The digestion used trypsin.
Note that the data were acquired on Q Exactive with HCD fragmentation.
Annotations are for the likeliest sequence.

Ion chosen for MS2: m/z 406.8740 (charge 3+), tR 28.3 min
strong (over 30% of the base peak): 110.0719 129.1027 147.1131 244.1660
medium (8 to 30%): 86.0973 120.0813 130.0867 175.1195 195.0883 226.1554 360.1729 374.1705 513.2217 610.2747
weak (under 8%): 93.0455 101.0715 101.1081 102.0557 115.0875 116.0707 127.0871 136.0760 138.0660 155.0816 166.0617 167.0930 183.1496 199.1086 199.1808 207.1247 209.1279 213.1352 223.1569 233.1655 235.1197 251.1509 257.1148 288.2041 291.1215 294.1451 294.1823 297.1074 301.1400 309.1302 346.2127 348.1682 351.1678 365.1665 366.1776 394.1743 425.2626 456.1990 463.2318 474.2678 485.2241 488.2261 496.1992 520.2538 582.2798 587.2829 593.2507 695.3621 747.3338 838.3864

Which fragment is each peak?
{"147.1131": "y(1) +K", "244.1660": "y(2) +P", "195.0883": "b(2) +HG", "309.1302": "b(3) +N", "456.1990": "b(4) +F", "513.2217": "b(5) +G", "257.1148": "b(5)++", "610.2747": "b(6) +P", "747.3338": "b(7) +H", "374.1705": "b(7)++", "488.2261": "b(9)++ +LD", "129.1027": "y(1)-H2O", "130.0867": "y(1)-NH3", "226.1554": "y(2)-H2O", "291.1215": "b(3)-H2O", "496.1992": "b(5)-NH3", "593.2507": "b(6)-NH3", "365.1665": "b(7)-H2O++", "167.0930": "a(2)", "485.2241": "a(5)", "582.2798": "a(6)", "127.0871": "int(GP-CO)", "155.0816": "int(GP)", "207.1247": "int(PH-CO)", "223.1569": "int(HL-CO)", "235.1197": "int(PH)", "251.1509": "int(HL)", "366.1776": "int(HLD)", "463.2318": "int(PHLD)", "86.0973": "L/I immonium", "101.1081": "K immonium", "110.0719": "H immonium", "120.0813": "F immonium"}

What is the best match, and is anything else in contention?
HGNFGPHLDPK (prob. 99%)